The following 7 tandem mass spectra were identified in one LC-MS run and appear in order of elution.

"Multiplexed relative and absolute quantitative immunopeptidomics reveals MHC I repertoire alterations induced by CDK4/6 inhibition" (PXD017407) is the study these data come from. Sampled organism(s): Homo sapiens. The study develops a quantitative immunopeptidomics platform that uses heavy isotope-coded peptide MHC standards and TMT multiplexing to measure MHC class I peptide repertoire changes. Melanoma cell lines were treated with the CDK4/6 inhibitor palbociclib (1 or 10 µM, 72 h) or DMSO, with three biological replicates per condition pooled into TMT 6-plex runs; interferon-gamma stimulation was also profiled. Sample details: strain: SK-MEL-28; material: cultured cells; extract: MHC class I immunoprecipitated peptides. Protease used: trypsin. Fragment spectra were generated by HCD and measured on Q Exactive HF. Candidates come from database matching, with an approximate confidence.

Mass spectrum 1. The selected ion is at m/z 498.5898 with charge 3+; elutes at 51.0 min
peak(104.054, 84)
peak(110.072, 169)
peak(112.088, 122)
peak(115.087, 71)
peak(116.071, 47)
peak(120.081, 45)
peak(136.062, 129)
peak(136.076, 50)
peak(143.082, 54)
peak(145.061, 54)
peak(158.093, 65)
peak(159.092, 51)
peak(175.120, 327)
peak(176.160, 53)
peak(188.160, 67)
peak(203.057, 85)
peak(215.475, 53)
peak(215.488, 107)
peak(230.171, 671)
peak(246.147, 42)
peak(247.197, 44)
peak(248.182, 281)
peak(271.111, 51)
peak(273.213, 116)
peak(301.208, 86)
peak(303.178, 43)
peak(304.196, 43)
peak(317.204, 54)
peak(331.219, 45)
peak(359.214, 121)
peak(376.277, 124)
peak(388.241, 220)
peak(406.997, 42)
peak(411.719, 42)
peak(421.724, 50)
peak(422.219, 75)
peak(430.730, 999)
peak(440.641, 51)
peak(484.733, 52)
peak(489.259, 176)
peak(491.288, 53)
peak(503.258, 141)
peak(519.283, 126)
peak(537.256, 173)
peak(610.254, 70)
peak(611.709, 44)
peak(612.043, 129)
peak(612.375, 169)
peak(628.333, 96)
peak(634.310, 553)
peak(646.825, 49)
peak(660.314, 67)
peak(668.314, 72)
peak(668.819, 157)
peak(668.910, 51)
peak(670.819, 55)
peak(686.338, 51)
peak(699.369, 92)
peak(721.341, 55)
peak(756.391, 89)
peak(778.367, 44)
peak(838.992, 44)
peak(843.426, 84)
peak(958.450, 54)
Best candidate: (+229.16)-ASMDSGARWQR
Estimated confidence: near certain, 99%
Calculated mass: 1492.7408 Da; Intensity explained: 60%; Neutral mass: 1492.748 Da
Marked peaks:
peak(104.054, 84) imm(M)
peak(110.072, 169) ?
peak(112.088, 122) imm(R-NH3)
peak(115.087, 71) ?
peak(116.071, 47) ?
peak(120.081, 45) ?
peak(136.062, 129) ?
peak(136.076, 50) ?
peak(143.082, 54) ?
peak(145.061, 54) internal-SG
peak(158.093, 65) y1-NH3
peak(159.092, 51) imm(W)
peak(175.120, 327) y1
peak(176.160, 53) ?
peak(188.160, 67) ?
peak(203.057, 85) ?
peak(215.475, 53) ?
peak(215.488, 107) ?
peak(230.171, 671) intact tag
peak(246.147, 42) ?
peak(247.197, 44) ?
peak(248.182, 281) ?
peak(271.111, 51) ?
peak(273.213, 116) a1
peak(301.208, 86) b1
peak(303.178, 43) y2
peak(304.196, 43) ?
peak(317.204, 54) ?
peak(331.219, 45) ?
peak(359.214, 121) ?
peak(376.277, 124) ?
peak(388.241, 220) b2
peak(406.997, 42) ?
peak(411.719, 42) ?
peak(421.724, 50) y7-H2O++
peak(422.219, 75) y7-NH3++
peak(430.730, 999) y7++
peak(440.641, 51) ?
peak(484.733, 52) ?
peak(489.259, 176) y3
peak(491.288, 53) a3
peak(503.258, 141) b8++
peak(519.283, 126) b3
peak(537.256, 173) ?
peak(610.254, 70) ?
peak(611.709, 44) ?
peak(612.043, 129) ?
peak(612.375, 169) ?
peak(628.333, 96) y4-NH3
peak(634.310, 553) b4
peak(646.825, 49) ?
peak(660.314, 67) ?
peak(668.314, 72) ?
peak(668.819, 157) ?
peak(668.910, 51) ?
peak(670.819, 55) ?
peak(686.338, 51) ?
peak(699.369, 92) y5-NH3
peak(721.341, 55) b5
peak(756.391, 89) y6-NH3
peak(778.367, 44) b6
peak(838.992, 44) ?
peak(843.426, 84) y7-NH3
peak(958.450, 54) y8-NH3

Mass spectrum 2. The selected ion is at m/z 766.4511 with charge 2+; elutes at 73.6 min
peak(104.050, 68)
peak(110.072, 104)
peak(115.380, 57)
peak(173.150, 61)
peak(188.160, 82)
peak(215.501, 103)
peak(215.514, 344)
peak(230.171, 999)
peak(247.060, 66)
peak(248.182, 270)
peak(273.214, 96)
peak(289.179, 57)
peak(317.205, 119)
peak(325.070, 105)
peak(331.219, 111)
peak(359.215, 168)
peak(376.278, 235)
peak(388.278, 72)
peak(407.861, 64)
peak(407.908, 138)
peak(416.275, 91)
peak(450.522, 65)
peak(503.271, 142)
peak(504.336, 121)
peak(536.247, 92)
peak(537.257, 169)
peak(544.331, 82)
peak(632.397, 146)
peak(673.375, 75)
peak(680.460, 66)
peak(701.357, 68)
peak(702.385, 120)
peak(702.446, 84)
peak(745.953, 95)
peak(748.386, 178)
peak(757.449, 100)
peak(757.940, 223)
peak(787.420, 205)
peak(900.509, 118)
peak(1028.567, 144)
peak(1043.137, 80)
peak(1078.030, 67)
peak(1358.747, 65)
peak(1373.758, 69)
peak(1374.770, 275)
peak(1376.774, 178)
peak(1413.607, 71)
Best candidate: (+229.16)-SVQENIQQK(+229.16)
Estimated confidence: near certain, 99%
Calculated mass: 1530.8772 Da; Intensity explained: 42%; Neutral mass: 1530.888 Da
Marked peaks:
peak(104.050, 68) ?
peak(110.072, 104) ?
peak(115.380, 57) ?
peak(173.150, 61) ?
peak(188.160, 82) ?
peak(215.501, 103) ?
peak(215.514, 344) ?
peak(230.171, 999) intact tag
peak(247.060, 66) ?
peak(248.182, 270) ?
peak(273.214, 96) ?
peak(289.179, 57) ?
peak(317.205, 119) b1
peak(325.070, 105) ?
peak(331.219, 111) ?
peak(359.215, 168) ?
peak(376.278, 235) y1
peak(388.278, 72) a2
peak(407.861, 64) ?
peak(407.908, 138) ?
peak(416.275, 91) b2
peak(450.522, 65) ?
peak(503.271, 142) ?
peak(504.336, 121) y2
peak(536.247, 92) ?
peak(537.257, 169) ?
peak(544.331, 82) b3
peak(632.397, 146) y3
peak(673.375, 75) b4
peak(680.460, 66) ?
peak(701.357, 68) ?
peak(702.385, 120) ?
peak(702.446, 84) ?
peak(745.953, 95) ?
peak(748.386, 178) ?
peak(757.449, 100) prec-H2O++
peak(757.940, 223) prec-NH3++
peak(787.420, 205) b5
peak(900.509, 118) b6
peak(1028.567, 144) b7
peak(1043.137, 80) ?
peak(1078.030, 67) ?
peak(1358.747, 65) ?
peak(1373.758, 69) ?
peak(1374.770, 275) ?
peak(1376.774, 178) ?
peak(1413.607, 71) ?

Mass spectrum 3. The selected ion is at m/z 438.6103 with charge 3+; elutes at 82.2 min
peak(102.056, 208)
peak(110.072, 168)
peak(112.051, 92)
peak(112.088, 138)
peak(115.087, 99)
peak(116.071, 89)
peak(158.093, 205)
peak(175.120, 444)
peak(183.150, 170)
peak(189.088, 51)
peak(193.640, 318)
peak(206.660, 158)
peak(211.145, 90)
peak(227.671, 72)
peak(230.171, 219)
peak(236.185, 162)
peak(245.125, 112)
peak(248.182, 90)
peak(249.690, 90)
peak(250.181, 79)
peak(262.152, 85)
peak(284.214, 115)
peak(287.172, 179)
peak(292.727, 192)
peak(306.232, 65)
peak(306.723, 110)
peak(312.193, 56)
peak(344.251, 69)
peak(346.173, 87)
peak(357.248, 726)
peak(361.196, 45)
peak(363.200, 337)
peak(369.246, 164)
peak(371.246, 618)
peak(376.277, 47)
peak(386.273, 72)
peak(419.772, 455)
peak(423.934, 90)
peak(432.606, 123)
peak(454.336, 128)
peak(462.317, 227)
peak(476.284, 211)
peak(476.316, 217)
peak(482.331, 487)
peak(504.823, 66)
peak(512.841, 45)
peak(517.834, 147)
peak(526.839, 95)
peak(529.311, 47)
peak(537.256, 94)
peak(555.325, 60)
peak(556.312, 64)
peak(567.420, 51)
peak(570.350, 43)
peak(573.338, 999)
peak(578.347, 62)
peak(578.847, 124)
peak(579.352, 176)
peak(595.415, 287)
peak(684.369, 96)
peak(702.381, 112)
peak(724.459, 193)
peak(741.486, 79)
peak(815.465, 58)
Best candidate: (+229.16)-RIIEPLTSR
Estimated confidence: near certain, 99%
Calculated mass: 1312.8030 Da; Intensity explained: 67%; Neutral mass: 1312.809 Da
Marked peaks:
peak(102.056, 208) imm(E)
peak(110.072, 168) ?
peak(112.051, 92) ?
peak(112.088, 138) imm(R-NH3)
peak(115.087, 99) ?
peak(116.071, 89) ?
peak(158.093, 205) y1-NH3
peak(175.120, 444) y1
peak(183.150, 170) internal-PL-CO
peak(189.088, 51) internal-TS
peak(193.640, 318) b1++
peak(206.660, 158) ?
peak(211.145, 90) internal-PL
peak(227.671, 72) ?
peak(230.171, 219) intact tag
peak(236.185, 162) ?
peak(245.125, 112) y2-NH3
peak(248.182, 90) ?
peak(249.690, 90) ?
peak(250.181, 79) b2++
peak(262.152, 85) y2
peak(284.214, 115) ?
peak(287.172, 179) y5++
peak(292.727, 192) ?
peak(306.232, 65) ?
peak(306.723, 110) b3++
peak(312.193, 56) internal-PLT
peak(344.251, 69) ?
peak(346.173, 87) y3-NH3
peak(357.248, 726) ?
peak(361.196, 45) ?
peak(363.200, 337) y3
peak(369.246, 164) ?
peak(371.246, 618) b4++
peak(376.277, 47) ?
peak(386.273, 72) b1
peak(419.772, 455) b5++
peak(423.934, 90) ?
peak(432.606, 123) prec-H2O+++
peak(454.336, 128) ?
peak(462.317, 227) ?
peak(476.284, 211) y4
peak(476.316, 217) b6++
peak(482.331, 487) b2-NH3
peak(504.823, 66) ?
peak(512.841, 45) ?
peak(517.834, 147) b7-H2O++
peak(526.839, 95) b7++
peak(529.311, 47) ?
peak(537.256, 94) ?
peak(555.325, 60) y5-H2O
peak(556.312, 64) y5-NH3
peak(567.420, 51) ?
peak(570.350, 43) b8++
peak(573.338, 999) y5
peak(578.347, 62) ?
peak(578.847, 124) ?
peak(579.352, 176) ?
peak(595.415, 287) b3-NH3
peak(684.369, 96) y6-H2O
peak(702.381, 112) y6
peak(724.459, 193) b4-NH3
peak(741.486, 79) b4
peak(815.465, 58) y7

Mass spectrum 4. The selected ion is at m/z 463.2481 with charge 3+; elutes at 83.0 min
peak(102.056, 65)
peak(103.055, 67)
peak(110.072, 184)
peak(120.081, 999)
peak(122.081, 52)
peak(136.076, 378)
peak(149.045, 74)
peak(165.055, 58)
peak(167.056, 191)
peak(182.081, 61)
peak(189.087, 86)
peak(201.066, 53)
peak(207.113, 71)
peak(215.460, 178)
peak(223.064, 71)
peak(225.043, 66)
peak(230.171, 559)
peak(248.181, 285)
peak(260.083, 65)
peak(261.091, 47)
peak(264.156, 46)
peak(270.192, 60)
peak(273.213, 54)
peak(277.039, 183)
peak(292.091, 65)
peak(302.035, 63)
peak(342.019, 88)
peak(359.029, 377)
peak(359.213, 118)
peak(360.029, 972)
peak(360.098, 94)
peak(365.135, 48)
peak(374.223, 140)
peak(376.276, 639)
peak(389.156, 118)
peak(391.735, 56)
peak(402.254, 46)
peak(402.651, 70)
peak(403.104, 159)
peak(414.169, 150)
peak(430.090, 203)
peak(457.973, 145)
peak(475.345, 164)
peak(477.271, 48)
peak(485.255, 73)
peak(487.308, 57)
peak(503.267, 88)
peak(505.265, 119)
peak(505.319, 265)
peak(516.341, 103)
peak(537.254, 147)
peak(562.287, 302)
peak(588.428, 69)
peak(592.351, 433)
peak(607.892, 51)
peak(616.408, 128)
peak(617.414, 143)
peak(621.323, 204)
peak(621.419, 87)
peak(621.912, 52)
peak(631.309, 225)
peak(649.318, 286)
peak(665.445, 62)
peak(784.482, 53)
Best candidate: (+229.16)-GSMGSFSEK(+229.16)
Estimated confidence: near certain, 99%
Calculated mass: 1386.7219 Da; Intensity explained: 41%; Neutral mass: 1386.722 Da
Marked peaks:
peak(102.056, 65) imm(E)
peak(103.055, 67) ?
peak(110.072, 184) ?
peak(120.081, 999) imm(F)
peak(122.081, 52) ?
peak(136.076, 378) ?
peak(149.045, 74) ?
peak(165.055, 58) ?
peak(167.056, 191) ?
peak(182.081, 61) ?
peak(189.087, 86) ?
peak(201.066, 53) ?
peak(207.113, 71) ?
peak(215.460, 178) ?
peak(223.064, 71) ?
peak(225.043, 66) ?
peak(230.171, 559) intact tag
peak(248.181, 285) ?
peak(260.083, 65) ?
peak(261.091, 47) ?
peak(264.156, 46) ?
peak(270.192, 60) ?
peak(273.213, 54) ?
peak(277.039, 183) ?
peak(292.091, 65) ?
peak(302.035, 63) ?
peak(342.019, 88) ?
peak(359.029, 377) ?
peak(359.213, 118) ?
peak(360.029, 972) ?
peak(360.098, 94) ?
peak(365.135, 48) ?
peak(374.223, 140) b2
peak(376.276, 639) y1
peak(389.156, 118) ?
peak(391.735, 56) ?
peak(402.254, 46) ?
peak(402.651, 70) ?
peak(403.104, 159) ?
peak(414.169, 150) ?
peak(430.090, 203) ?
peak(457.973, 145) ?
peak(475.345, 164) ?
peak(477.271, 48) a3
peak(485.255, 73) ?
peak(487.308, 57) y2-H2O
peak(503.267, 88) ?
peak(505.265, 119) b3
peak(505.319, 265) y2
peak(516.341, 103) ?
peak(537.254, 147) ?
peak(562.287, 302) b4
peak(588.428, 69) ?
peak(592.351, 433) y3
peak(607.892, 51) ?
peak(616.408, 128) ?
peak(617.414, 143) ?
peak(621.323, 204) a5
peak(621.419, 87) ?
peak(621.912, 52) ?
peak(631.309, 225) b5-H2O
peak(649.318, 286) b5
peak(665.445, 62) ?
peak(784.482, 53) ?

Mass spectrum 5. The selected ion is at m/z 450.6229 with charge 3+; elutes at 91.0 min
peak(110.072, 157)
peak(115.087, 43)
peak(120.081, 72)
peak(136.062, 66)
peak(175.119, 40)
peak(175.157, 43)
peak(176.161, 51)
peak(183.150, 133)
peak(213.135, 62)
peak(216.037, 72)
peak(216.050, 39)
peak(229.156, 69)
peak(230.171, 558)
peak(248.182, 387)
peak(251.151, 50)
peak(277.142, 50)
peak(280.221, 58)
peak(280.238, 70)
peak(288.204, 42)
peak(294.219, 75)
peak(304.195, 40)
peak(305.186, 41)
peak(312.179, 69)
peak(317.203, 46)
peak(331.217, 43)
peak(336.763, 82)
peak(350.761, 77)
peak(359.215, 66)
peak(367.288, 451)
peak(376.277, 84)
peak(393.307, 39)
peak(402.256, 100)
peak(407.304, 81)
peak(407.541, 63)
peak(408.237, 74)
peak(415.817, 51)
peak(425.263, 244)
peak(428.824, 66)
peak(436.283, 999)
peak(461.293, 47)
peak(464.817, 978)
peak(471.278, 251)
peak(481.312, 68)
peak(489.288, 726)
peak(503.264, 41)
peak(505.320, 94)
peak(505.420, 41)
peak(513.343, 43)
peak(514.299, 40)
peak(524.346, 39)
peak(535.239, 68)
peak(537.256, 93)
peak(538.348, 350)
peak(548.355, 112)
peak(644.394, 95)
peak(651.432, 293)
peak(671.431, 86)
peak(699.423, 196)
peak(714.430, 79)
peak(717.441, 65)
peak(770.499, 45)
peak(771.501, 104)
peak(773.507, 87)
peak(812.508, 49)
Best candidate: (+229.16)-IATSPIIIHR
Estimated confidence: very likely, 95%
Calculated mass: 1348.8394 Da; Intensity explained: 24%; Neutral mass: 1348.847 Da
Marked peaks:
peak(110.072, 157) imm(H)
peak(115.087, 43) ?
peak(120.081, 72) ?
peak(136.062, 66) ?
peak(175.119, 40) y1
peak(175.157, 43) ?
peak(176.161, 51) ?
peak(183.150, 133) ?
peak(213.135, 62) y3++
peak(216.037, 72) ?
peak(216.050, 39) ?
peak(229.156, 69) ?
peak(230.171, 558) intact tag
peak(248.182, 387) ?
peak(251.151, 50) ?
peak(277.142, 50) ?
peak(280.221, 58) ?
peak(280.238, 70) ?
peak(288.204, 42) ?
peak(294.219, 75) ?
peak(304.195, 40) ?
peak(305.186, 41) ?
peak(312.179, 69) y2
peak(317.203, 46) ?
peak(331.217, 43) ?
peak(336.763, 82) ?
peak(350.761, 77) ?
peak(359.215, 66) ?
peak(367.288, 451) ?
peak(376.277, 84) ?
peak(393.307, 39) ?
peak(402.256, 100) ?
peak(407.304, 81) ?
peak(407.541, 63) ?
peak(408.237, 74) y3-NH3
peak(415.817, 51) ?
peak(425.263, 244) y3
peak(428.824, 66) ?
peak(436.283, 999) ?
peak(461.293, 47) ?
peak(464.817, 978) ?
peak(471.278, 251) ?
peak(481.312, 68) ?
peak(489.288, 726) ?
peak(503.264, 41) ?
peak(505.320, 94) ?
peak(505.420, 41) ?
peak(513.343, 43) ?
peak(514.299, 40) ?
peak(524.346, 39) ?
peak(535.239, 68) ?
peak(537.256, 93) ?
peak(538.348, 350) y4
peak(548.355, 112) ?
peak(644.394, 95) ?
peak(651.432, 293) y5
peak(671.431, 86) a5
peak(699.423, 196) b5
peak(714.430, 79) ?
peak(717.441, 65) ?
peak(770.499, 45) ?
peak(771.501, 104) ?
peak(773.507, 87) ?
peak(812.508, 49) b6

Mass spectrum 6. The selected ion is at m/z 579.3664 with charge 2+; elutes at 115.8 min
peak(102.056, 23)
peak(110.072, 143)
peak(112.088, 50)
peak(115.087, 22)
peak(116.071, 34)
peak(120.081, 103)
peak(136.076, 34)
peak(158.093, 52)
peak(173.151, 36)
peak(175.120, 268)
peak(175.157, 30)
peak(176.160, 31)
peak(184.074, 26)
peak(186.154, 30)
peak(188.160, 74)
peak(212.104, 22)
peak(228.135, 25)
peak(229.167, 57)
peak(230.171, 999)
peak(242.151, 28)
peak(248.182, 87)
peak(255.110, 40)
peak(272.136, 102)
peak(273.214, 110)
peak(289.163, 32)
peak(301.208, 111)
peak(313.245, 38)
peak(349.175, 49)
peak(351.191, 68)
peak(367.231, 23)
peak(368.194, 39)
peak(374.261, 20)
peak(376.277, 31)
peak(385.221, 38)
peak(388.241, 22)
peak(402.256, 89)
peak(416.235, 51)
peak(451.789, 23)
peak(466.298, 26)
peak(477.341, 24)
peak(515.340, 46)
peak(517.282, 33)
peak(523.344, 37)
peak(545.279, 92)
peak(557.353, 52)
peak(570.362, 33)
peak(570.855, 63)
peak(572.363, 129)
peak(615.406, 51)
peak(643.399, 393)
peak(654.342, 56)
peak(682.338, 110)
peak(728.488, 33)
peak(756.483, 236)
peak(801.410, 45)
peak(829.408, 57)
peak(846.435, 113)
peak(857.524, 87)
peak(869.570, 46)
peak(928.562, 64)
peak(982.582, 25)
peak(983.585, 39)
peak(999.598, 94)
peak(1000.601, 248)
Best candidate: (+229.16)-ATLGAILNR
Estimated confidence: near certain, 99%
Calculated mass: 1156.7131 Da; Intensity explained: 57%; Neutral mass: 1156.718 Da
Marked peaks:
peak(102.056, 23) ?
peak(110.072, 143) ?
peak(112.088, 50) imm(R-NH3)
peak(115.087, 22) ?
peak(116.071, 34) ?
peak(120.081, 103) ?
peak(136.076, 34) ?
peak(158.093, 52) y1-NH3
peak(173.151, 36) ?
peak(175.120, 268) y1
peak(175.157, 30) ?
peak(176.160, 31) ?
peak(184.074, 26) ?
peak(186.154, 30) ?
peak(188.160, 74) ?
peak(212.104, 22) ?
peak(228.135, 25) ?
peak(229.167, 57) ?
peak(230.171, 999) intact tag
peak(242.151, 28) internal-LGA
peak(248.182, 87) ?
peak(255.110, 40) ?
peak(272.136, 102) y2-NH3
peak(273.214, 110) a1
peak(289.163, 32) y2
peak(301.208, 111) b1
peak(313.245, 38) ?
peak(349.175, 49) ?
peak(351.191, 68) ?
peak(367.231, 23) ?
peak(368.194, 39) ?
peak(374.261, 20) a2
peak(376.277, 31) ?
peak(385.221, 38) y3-NH3
peak(388.241, 22) ?
peak(402.256, 89) b2
peak(416.235, 51) ?
peak(451.789, 23) ?
peak(466.298, 26) ?
peak(477.341, 24) ?
peak(515.340, 46) b3
peak(517.282, 33) ?
peak(523.344, 37) ?
peak(545.279, 92) ?
peak(557.353, 52) ?
peak(570.362, 33) prec-H2O++
peak(570.855, 63) prec-NH3++
peak(572.363, 129) b4
peak(615.406, 51) a5
peak(643.399, 393) b5
peak(654.342, 56) ?
peak(682.338, 110) ?
peak(728.488, 33) a6
peak(756.483, 236) b6
peak(801.410, 45) ?
peak(829.408, 57) ?
peak(846.435, 113) ?
peak(857.524, 87) y8
peak(869.570, 46) b7
peak(928.562, 64) ?
peak(982.582, 25) ?
peak(983.585, 39) ?
peak(999.598, 94) ?
peak(1000.601, 248) ?

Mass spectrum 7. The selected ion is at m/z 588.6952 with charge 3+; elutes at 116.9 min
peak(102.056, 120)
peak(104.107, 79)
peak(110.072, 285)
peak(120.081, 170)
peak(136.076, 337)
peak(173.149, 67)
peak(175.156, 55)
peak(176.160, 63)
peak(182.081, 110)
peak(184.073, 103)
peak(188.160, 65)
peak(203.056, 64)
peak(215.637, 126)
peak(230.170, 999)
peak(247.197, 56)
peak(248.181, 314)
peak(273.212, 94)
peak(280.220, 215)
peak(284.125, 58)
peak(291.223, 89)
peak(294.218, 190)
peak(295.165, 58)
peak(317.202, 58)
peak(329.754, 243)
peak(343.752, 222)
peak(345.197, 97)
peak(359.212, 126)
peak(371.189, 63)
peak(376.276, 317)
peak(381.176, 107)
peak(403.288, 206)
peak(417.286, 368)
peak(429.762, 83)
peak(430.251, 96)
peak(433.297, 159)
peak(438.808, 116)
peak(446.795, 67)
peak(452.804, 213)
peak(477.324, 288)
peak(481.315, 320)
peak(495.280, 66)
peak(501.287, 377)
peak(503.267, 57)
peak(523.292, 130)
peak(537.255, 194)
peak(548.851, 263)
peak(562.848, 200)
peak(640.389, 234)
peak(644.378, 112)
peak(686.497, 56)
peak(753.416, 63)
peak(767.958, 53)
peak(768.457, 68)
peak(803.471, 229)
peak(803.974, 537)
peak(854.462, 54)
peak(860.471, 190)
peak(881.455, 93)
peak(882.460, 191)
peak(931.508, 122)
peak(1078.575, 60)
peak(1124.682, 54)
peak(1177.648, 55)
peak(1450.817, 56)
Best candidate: (+229.16)-K(+229.16)VFAGYYTK(+229.16)
Estimated confidence: near certain, 99%
Calculated mass: 1763.0590 Da; Intensity explained: 43%; Neutral mass: 1763.064 Da
Marked peaks:
peak(102.056, 120) ?
peak(104.107, 79) ?
peak(110.072, 285) ?
peak(120.081, 170) imm(F)
peak(136.076, 337) imm(Y)
peak(173.149, 67) ?
peak(175.156, 55) ?
peak(176.160, 63) ?
peak(182.081, 110) ?
peak(184.073, 103) ?
peak(188.160, 65) ?
peak(203.056, 64) ?
peak(215.637, 126) ?
peak(230.170, 999) intact tag
peak(247.197, 56) ?
peak(248.181, 314) ?
peak(273.212, 94) ?
peak(280.220, 215) ?
peak(284.125, 58) ?
peak(291.223, 89) ?
peak(294.218, 190) b1++
peak(295.165, 58) ?
peak(317.202, 58) ?
peak(329.754, 243) ?
peak(343.752, 222) b2++
peak(345.197, 97) ?
peak(359.212, 126) ?
peak(371.189, 63) ?
peak(376.276, 317) y1
peak(381.176, 107) ?
peak(403.288, 206) ?
peak(417.286, 368) b3++
peak(429.762, 83) ?
peak(430.251, 96) ?
peak(433.297, 159) ?
peak(438.808, 116) ?
peak(446.795, 67) ?
peak(452.804, 213) b4++
peak(477.324, 288) y2
peak(481.315, 320) b5++
peak(495.280, 66) ?
peak(501.287, 377) ?
peak(503.267, 57) ?
peak(523.292, 130) ?
peak(537.255, 194) ?
peak(548.851, 263) ?
peak(562.848, 200) b6++
peak(640.389, 234) y3
peak(644.378, 112) b7++
peak(686.497, 56) b2
peak(753.416, 63) ?
peak(767.958, 53) ?
peak(768.457, 68) ?
peak(803.471, 229) ?
peak(803.974, 537) ?
peak(854.462, 54) ?
peak(860.471, 190) y5
peak(881.455, 93) ?
peak(882.460, 191) ?
peak(931.508, 122) y6
peak(1078.575, 60) y7
peak(1124.682, 54) b6
peak(1177.648, 55) y8
peak(1450.817, 56) ?